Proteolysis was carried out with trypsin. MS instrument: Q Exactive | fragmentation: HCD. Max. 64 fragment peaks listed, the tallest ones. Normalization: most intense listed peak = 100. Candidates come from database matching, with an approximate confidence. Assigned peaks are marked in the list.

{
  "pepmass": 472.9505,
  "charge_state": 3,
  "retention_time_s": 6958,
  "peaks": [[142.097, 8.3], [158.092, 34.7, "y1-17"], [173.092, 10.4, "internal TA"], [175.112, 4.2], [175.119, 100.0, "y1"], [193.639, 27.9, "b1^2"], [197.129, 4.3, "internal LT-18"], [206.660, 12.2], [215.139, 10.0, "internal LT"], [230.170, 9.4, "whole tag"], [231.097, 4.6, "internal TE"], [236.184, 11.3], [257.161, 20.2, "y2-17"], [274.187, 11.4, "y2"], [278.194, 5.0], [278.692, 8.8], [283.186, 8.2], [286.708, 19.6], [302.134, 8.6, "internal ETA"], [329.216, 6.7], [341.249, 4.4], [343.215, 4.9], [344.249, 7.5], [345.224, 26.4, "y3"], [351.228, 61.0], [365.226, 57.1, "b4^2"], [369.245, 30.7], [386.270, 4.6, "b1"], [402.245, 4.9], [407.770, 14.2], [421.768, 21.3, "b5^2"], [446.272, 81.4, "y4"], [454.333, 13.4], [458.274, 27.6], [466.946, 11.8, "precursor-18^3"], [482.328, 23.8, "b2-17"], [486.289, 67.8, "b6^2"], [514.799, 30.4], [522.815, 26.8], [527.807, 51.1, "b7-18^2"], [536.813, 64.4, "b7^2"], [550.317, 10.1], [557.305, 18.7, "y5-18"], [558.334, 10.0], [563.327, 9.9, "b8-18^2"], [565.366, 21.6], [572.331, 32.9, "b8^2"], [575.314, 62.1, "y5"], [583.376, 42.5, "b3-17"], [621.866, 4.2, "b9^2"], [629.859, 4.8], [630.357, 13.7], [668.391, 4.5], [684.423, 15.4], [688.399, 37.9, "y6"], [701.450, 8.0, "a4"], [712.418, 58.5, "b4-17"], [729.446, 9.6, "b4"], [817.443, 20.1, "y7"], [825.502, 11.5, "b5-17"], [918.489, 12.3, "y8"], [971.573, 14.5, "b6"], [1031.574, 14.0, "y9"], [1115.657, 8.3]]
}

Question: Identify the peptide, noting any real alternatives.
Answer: [TMT6plex]-RLTELETAVR (near certain, 99%)

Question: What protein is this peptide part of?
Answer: Dynactin subunit 2 (DCTN2, Q13561), residues 230 to 239.

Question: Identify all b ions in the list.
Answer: b1, b4, b5, b6, b7, b8 and b9.